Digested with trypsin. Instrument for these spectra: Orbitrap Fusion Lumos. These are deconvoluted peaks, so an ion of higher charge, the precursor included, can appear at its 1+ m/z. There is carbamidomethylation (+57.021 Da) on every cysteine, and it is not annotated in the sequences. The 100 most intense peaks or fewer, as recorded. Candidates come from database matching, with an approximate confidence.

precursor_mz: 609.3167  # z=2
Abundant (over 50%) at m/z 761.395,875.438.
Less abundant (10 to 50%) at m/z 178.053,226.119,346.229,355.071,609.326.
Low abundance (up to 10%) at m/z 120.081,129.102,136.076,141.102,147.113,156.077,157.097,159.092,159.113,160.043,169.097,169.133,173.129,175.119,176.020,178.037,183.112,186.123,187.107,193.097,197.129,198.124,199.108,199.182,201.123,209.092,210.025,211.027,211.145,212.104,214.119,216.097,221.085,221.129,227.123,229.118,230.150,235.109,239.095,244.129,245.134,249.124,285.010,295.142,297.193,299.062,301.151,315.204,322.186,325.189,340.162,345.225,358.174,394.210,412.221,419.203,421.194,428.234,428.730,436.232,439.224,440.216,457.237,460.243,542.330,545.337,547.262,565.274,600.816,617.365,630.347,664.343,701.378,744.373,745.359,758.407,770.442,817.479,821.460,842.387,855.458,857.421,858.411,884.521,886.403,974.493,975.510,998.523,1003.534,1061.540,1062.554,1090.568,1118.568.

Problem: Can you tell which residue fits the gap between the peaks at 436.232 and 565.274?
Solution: Here the gap is 129.042, a match for glutamate (E) with its residue mass of 129.043.

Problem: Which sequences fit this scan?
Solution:
  VGSVNPVENFR	0.99

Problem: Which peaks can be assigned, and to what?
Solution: 175.119 -> y1 +R; 322.186 -> y2 +F; 436.232 -> y3 +N; 565.274 -> y4 +E; 664.343 -> y5 +V; 761.395 -> y6 +P; 875.438 -> y7 +N; 1061.540 -> y9 +SV; 1118.568 -> y10 +G; 157.097 -> b2 +VG; 244.129 -> b3 +S; 457.237 -> b5 +VN; 419.203 -> y3-NH3; 547.262 -> y4-H2O; 744.373 -> y6-NH3; 857.421 -> y7-H2O; 858.411 -> y7-NH3; 226.119 -> b3-H2O; 325.189 -> b4-H2O; 440.216 -> b5-NH3; 129.102 -> a2; 159.113 -> internal-SV-CO; 169.097 -> internal-SV-H2O; 169.133 -> internal-PV-CO; 186.123 -> internal-VN-CO; 187.107 -> internal-SV; 197.129 -> internal-PV; 201.123 -> internal-VE-CO; 212.104 -> internal-NP; 214.119 -> internal-VN; 229.118 -> internal-VE; 301.151 -> internal-SVN; 358.174 -> internal-GSVN; 120.081 -> imm F; 227.123 -> b3-H2O iso1; 245.134 -> b3 iso1

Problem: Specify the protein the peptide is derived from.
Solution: X-ray repair cross-complementing protein 5 (Xrcc5, P27641), residues 590 to 600.

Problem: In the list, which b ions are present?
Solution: b2, b3 and b5.

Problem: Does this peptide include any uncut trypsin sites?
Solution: None.

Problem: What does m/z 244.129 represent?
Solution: It is b3 at m/z 244.129: the first 3 residues (VGS), charge 1+.